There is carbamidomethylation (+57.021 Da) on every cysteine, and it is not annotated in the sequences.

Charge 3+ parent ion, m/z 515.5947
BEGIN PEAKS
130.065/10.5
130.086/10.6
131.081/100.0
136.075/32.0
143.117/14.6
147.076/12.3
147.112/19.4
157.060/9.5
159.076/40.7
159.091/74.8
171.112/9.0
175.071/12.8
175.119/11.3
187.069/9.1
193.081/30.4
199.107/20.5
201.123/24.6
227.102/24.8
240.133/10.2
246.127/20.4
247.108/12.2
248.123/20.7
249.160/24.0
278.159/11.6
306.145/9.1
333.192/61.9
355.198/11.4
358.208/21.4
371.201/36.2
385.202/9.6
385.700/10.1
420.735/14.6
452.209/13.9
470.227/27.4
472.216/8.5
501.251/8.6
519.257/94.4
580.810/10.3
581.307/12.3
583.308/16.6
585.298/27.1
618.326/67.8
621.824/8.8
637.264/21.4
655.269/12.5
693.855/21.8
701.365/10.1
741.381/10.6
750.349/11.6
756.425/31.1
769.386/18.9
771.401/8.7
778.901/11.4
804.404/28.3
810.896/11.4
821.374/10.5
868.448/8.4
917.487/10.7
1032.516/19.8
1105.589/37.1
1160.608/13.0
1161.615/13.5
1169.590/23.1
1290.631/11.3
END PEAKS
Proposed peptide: SAPEKDIWVGEWK (confidence 99%)
Modifications: none
Elemental formula: C72H105N17O21
Theoretical neutral mass: 1543.7671 Da
Precursor error: -3.1 ppm
Bond coverage: 9 of 12
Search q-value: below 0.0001
From protein: DNA-directed RNA polymerase III subunit RPC1 (RPO31, P04051)
Protein's organism: Saccharomyces cerevisiae
Neutral mass: 1543.762 Da
Labelled peaks: 130.09 = y1-NH3, 131.08 = a2, 147.11 = y1, 159.08 = b2, 159.09 = imm. W, 187.07 = int(GE), 199.11 = int(PE-CO), 227.10 = int(PE), 333.19 = y2, 355.20 = int(PEK), 470.23 = int(PEKD), 472.22 = int(WVGE), 501.25 = y4-H2O, 519.26 = y4, 580.81 = y9 2+, 581.31 = y9 2+ 13C, 583.31 = int(PEKDI), 618.33 = y5, 693.86 = y11 2+, 741.38 = b7, 769.39 = int(PEKDIW), 804.40 = y6, 917.49 = y7, 1032.52 = y8, 1160.61 = y9, 1161.62 = y9 13C

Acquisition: Organism: Saccharomyces cerevisiae. Sample conditions: method: Orbitrap Fusion Lumos, C-terminal FLAG tag dataset. The sample was digested using trypsin.